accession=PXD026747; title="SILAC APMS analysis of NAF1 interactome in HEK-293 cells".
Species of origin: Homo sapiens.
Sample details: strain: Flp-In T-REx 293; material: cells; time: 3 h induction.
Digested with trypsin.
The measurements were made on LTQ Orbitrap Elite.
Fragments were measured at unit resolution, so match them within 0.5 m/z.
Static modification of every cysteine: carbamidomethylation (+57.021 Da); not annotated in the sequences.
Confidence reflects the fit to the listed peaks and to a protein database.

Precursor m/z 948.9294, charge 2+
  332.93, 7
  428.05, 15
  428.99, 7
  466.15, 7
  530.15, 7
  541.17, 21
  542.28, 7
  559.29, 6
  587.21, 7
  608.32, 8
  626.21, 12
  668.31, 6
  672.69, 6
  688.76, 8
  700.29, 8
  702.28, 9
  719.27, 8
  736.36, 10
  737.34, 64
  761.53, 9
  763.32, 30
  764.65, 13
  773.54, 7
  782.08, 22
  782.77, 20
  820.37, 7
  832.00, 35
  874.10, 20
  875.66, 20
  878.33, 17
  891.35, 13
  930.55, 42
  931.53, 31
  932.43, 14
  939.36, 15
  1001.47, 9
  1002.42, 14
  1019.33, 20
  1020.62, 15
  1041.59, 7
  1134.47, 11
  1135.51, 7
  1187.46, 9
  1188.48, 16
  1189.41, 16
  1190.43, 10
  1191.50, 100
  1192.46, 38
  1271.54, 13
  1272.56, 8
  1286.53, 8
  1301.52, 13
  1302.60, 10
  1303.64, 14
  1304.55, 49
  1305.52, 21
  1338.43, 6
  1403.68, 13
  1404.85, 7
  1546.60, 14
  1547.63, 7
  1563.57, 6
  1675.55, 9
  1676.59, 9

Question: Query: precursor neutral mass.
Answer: First m/z − 1.00728, then × 2: 1895.844 Da.

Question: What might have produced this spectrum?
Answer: FSVCVLGDQQHCDEAK[Label:2H(4)] [0.99]

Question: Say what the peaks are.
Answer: 587.21 y10-H2O²⁺, 608.32 y5-H2O, 626.21 y5, 702.28 y12²⁺, 763.32 y6 or b7, 782.77 y13²⁺, 832.00 y14²⁺, 875.66 y15²⁺, 878.33 b8, 891.35 y7, 1001.47 y8-H2O, 1002.42 y8-NH3, 1019.33 y8, 1134.47 y9 or b10, 1191.50 y10, 1192.46 y10 M+1, 1271.54 b11, 1272.56 b11 M+1, 1286.53 y11-H2O, 1304.55 y11, 1305.52 y11 M+1, 1403.68 y12, 1404.85 y12 M+1, 1546.60 b13, 1547.63 b13 M+1, 1563.57 y13, 1675.55 b14, 1676.59 b14 M+1

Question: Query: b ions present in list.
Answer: b8, b11, b13 and b14.

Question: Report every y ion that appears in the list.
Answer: y5, y7, y8, y10, y11, y12, y13, y14 and y15.

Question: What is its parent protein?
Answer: Large ribosomal subunit protein uL1 (RPL10A, P62906), residues 63 to 78.